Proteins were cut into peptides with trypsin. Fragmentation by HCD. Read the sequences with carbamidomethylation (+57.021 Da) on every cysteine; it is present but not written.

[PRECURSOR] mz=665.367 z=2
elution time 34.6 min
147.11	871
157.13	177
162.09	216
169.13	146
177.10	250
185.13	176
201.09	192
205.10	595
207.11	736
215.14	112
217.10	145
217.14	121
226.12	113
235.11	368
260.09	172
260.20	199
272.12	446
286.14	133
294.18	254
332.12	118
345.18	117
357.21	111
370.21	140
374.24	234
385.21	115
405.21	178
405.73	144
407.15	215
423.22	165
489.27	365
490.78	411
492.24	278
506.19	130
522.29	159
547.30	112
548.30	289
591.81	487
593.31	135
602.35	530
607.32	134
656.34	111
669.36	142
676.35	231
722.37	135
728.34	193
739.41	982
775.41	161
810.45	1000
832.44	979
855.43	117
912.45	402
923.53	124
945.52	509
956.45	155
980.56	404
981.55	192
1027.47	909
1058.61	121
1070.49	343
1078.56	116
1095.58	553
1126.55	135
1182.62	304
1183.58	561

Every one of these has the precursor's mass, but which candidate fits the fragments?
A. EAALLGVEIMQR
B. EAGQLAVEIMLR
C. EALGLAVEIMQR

It's A: EAALLGVEIMQR.

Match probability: 99%
Assigned peaks: {"547.30": "y4", "775.41": "y6", "832.44": "y7", "945.52": "y8", "1058.61": "y9", "201.09": "b2", "272.12": "b3", "385.21": "b4", "357.21": "a4"}